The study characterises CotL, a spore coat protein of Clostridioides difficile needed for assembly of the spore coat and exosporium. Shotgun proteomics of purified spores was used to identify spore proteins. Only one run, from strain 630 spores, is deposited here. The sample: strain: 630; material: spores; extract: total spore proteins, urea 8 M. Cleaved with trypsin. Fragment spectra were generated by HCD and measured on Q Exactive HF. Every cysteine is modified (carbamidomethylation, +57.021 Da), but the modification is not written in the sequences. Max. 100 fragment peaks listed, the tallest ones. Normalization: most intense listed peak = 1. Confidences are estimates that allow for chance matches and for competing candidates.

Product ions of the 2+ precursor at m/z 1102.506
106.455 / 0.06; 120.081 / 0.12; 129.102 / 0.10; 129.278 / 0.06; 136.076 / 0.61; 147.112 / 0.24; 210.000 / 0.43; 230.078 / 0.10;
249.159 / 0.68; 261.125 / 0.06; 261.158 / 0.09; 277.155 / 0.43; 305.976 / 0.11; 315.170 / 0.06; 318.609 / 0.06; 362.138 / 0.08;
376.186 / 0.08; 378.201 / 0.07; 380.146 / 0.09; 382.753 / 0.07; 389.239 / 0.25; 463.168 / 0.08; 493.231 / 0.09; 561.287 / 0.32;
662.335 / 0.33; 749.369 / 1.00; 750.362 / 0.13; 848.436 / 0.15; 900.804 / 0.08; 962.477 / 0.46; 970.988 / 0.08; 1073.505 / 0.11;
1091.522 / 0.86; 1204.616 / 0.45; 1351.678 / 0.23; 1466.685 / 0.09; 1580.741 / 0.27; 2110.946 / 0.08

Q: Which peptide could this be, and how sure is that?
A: LYTDMNDFIENVSTGDLEK
Estimated confidence: almost certain, 99%

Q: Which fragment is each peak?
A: imm. F at 120.081, y1-H2O at 129.102, imm. Y at 136.076, y1 at 147.112, internal ND at 230.078, a2 at 249.159, internal FI at 261.158, b2 at 277.155, internal DFI at 376.186, b3 at 378.201, internal YTD at 380.146, y3 at 389.239, b4 at 493.231, y5 at 561.287, y6 at 662.335, y7 at 749.369, y8 at 848.436, y9 at 962.477, y10-H2O at 1073.505, y10 at 1091.522, y11 at 1204.616, y12 at 1351.678, y13 at 1466.685, y14 at 1580.741